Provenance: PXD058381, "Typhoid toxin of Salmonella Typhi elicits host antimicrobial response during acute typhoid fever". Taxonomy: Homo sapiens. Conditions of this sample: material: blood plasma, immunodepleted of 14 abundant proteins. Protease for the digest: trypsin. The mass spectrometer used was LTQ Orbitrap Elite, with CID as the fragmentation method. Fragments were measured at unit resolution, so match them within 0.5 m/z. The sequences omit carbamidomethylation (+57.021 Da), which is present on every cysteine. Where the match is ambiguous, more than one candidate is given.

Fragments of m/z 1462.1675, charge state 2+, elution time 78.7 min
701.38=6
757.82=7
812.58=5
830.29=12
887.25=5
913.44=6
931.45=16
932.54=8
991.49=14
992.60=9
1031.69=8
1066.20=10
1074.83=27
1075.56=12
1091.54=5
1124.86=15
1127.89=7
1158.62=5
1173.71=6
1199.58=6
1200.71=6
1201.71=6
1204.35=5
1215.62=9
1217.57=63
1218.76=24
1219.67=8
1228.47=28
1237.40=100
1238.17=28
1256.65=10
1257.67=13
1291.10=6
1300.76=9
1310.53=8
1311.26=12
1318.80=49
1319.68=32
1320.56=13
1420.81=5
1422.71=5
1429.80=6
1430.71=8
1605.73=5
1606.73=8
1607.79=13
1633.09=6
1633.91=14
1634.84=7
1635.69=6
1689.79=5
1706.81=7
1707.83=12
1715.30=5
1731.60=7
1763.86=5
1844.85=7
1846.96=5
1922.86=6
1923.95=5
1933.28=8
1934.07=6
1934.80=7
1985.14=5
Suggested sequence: TWYPEVPKCEWETPEGCEQVLTGK (confidence 0.90)
Mods: only the fixed ones
Calculated monoisotopic mass: 2922.3204 Da
Precursor error: +0.0 ppm
Protein match: C4b-binding protein alpha chain (C4BPA, P04003)
Species: Homo sapiens
Interpreted peaks: 991.49 [y9] | 1217.57 [y11] | 1318.80 [y12] | 1633.91 [y14] | 1922.86 [y16] | 1074.83 [y18²⁺] | 1237.40 [y21²⁺] | 1605.73 [b12] | 1706.81 [b13] | 1075.56 [b17²⁺] | 1199.58 [y11-H2O] | 1300.76 [y12-H2O] | 1429.80 [y13-H2O] | 1430.71 [y13-NH3] | 1689.79 [b13-NH3] | 992.60 [y9 iso1] | 1218.76 [y11 iso1] | 1319.68 [y12 iso1] | 1634.84 [y14 iso1] | 1923.95 [y16 iso1]